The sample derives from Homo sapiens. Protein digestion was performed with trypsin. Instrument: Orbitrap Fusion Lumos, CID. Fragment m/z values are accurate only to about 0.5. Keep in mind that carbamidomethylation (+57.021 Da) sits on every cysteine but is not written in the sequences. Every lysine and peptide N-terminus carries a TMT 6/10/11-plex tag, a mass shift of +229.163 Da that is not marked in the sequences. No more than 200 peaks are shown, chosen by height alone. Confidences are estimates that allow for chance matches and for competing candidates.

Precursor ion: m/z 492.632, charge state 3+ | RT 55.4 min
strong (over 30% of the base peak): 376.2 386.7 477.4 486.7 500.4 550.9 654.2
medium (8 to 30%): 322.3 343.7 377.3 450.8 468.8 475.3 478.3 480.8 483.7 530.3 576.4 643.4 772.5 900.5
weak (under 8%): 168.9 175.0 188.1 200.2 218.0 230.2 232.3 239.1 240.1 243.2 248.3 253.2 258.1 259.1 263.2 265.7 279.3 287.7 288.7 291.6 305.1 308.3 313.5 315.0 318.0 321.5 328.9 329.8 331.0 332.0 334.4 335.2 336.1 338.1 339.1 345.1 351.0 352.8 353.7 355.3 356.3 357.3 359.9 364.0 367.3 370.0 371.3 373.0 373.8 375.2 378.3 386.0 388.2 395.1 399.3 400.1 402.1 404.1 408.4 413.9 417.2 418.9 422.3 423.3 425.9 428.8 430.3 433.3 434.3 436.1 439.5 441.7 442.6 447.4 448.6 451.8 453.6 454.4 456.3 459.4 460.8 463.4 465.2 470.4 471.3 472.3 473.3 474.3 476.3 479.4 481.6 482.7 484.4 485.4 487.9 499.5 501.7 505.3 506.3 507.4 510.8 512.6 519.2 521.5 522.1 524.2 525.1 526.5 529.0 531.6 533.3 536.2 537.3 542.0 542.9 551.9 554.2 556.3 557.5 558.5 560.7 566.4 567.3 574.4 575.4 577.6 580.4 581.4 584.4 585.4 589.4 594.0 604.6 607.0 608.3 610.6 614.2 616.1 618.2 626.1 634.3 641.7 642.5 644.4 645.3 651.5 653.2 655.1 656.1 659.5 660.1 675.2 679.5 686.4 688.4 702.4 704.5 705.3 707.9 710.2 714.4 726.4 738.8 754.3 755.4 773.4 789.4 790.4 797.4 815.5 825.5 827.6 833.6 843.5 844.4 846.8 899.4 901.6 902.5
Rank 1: TQALEQVTK
Match confidence: secure
Modifications: only the fixed ones
Calculated mass: 1474.8761 Da
Explained intensity: 54%
From protein: Inositol-trisphosphate 3-kinase C (ITPKC, Q96DU7)
Residues: 571-579
Taxon: Homo sapiens
Order not fixed by the main ion series: T1-A3
Peak assignments:
b4++ 322.3
y4-H2O++ 343.7
y4++ 352.8
y1 376.2
y1 isotope 377.3
b5++ 386.7
b6++ 450.8
y2 477.4
y2 isotope 478.3
prec-H2O+++ 486.7
b7++ 500.4
b3 530.3
b8++ 550.9
y3 576.4
y3 isotope 577.6
b4 643.4
b4 isotope 644.4
b5 772.5
b5 isotope 773.4
b6 900.5
b6 isotope 901.6